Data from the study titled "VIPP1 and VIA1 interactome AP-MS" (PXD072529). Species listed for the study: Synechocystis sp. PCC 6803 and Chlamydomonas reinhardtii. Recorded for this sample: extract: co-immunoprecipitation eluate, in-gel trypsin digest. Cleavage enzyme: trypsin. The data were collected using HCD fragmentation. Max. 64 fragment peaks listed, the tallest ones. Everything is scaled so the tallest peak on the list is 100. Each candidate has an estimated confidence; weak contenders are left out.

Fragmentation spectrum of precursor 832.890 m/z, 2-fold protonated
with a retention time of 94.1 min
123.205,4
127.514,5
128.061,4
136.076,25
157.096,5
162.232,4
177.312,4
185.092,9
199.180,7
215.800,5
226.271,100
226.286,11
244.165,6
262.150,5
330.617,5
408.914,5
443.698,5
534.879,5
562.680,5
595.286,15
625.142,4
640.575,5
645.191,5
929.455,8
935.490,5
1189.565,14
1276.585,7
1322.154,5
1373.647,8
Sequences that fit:
1. GAYPSPYNYFNFPK - fairly confident, 90%
Molecular formula: C82H105N17O21; Calculated mass: 1663.7671 Da; Bonds covered: 4 of 13; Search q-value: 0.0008; Protein's organism: Chlamydomonas reinhardtii; Residues whose order the peaks leave open: G1-Y3, P4-S5, P6-Y7, N8-F12, P13-K14
Matched peaks:
ion	m/z
imm(Y)	136.08
y_2	244.17
y_9²⁺	595.29
y_7	929.46
y_9	1189.57
y_11	1373.65